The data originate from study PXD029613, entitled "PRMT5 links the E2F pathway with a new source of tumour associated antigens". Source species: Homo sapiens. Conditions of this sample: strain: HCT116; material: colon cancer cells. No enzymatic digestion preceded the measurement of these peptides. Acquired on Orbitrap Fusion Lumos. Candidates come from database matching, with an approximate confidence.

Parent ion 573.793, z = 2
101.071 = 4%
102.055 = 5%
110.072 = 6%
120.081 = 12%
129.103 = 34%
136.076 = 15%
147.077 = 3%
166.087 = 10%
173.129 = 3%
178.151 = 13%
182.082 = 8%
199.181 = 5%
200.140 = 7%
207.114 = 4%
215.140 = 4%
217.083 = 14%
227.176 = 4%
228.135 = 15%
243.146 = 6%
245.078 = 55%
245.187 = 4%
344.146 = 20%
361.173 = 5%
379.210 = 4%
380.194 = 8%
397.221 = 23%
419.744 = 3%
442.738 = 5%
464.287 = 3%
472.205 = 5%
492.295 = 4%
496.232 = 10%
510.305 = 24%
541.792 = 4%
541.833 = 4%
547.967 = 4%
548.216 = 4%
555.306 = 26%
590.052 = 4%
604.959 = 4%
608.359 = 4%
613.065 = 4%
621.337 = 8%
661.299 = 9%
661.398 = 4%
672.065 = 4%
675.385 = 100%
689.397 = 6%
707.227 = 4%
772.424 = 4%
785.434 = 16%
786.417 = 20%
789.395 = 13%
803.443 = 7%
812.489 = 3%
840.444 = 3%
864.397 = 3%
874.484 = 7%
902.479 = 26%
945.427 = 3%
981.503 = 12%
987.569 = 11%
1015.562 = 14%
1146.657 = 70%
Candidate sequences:
1. DEVQPNGKIF [high]
Mods: none; Molecular formula: C51H79N13O17; Calculated mass: 1145.5717 Da; Share of listed intensity explained: 42%; Species: Homo sapiens; Measured neutral mass: 1145.571 Da; Stretches of unproven order: D1-E2, P5-N6, G7-I9
Explained peaks: 101.071 imm. Q, 102.055 imm. E, 120.081 imm. F, 166.087 y_1, 217.083 a_2, 245.078 b_2, 344.146 b_3, 397.221 int PNGK, 464.287 y_4, 472.205 b_4, 510.305 int PNGKI, 675.385 y_6, 786.417 y_7-NH3, 803.443 y_7, 981.503 b_9